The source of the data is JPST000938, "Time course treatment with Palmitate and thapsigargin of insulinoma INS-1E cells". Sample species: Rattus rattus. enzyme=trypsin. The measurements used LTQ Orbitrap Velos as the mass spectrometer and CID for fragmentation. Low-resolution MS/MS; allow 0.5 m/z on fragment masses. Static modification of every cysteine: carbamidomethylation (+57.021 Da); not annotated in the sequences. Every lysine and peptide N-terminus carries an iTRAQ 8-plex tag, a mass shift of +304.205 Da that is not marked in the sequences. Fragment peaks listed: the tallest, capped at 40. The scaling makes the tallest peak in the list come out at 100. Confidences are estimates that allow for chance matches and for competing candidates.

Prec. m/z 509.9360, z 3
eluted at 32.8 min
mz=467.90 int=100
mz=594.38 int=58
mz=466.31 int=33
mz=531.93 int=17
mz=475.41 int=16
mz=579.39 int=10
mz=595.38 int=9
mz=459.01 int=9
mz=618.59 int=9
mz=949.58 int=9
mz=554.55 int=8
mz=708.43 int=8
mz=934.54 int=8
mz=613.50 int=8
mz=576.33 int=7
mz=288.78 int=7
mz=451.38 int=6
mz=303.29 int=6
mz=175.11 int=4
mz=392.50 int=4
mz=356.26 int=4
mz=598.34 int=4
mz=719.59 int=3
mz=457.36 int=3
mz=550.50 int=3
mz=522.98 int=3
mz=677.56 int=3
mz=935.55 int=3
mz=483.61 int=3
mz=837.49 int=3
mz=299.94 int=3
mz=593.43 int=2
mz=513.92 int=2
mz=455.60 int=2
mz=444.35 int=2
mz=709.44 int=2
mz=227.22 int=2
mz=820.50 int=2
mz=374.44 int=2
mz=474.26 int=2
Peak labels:
175.11,y1
303.29,y2
459.01,y7-18^2
466.31,y3
467.90,y7^2
475.41,b6^2 or b2-18
522.98,b7-18^2
531.93,b7^2
576.33,b3-18
579.39,y4
594.38,b3
595.38,b3 iso1
613.50,b8^2
677.56,b9^2
708.43,y5
709.44,y5 iso1
820.50,b5
837.49,y6
934.54,y7
935.55,y7 iso1
949.58,b6
Peptide call: STTPEELYQR
Assignment confidence: very strong
Not ruled out: none
Mods: only the fixed ones; Molecular formula: C59[13C]7H106N17[15N]O23; Theoretical neutral mass: 1526.7883 Da; Explained intensity: 81%; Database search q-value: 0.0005; Order not fixed by the main ion series: S1-T3